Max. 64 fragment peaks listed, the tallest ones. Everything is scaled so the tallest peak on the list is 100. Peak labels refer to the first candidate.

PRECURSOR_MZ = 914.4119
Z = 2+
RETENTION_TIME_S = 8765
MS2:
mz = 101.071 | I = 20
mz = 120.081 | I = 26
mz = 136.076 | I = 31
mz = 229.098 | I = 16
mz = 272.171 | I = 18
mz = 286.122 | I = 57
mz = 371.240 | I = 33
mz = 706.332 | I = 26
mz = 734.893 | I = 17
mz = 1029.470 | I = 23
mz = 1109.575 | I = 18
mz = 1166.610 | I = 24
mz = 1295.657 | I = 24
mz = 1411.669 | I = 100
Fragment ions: 272.171 [y2] | 371.240 [y3] | 1029.470 [y8] | 1411.669 [y12] | 706.332 [y12^2] | 229.098 [b2] | 286.122 [b3]
Call: MPGMPGLDNDNWEVPR (0.90)
Chemical formula: C78H118N22O25S2 | Calculated monoisotopic mass: 1826.8080 Da | Bond coverage: 6 of 15 | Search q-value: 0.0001 | Precursor neutral mass: 1826.809 Da | Order not fixed by the main ion series: M1-P2, P5-D8, N9-E13, P15-R16

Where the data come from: The peptides result from digestion with trypsin. Acquisition was done on Q Exactive.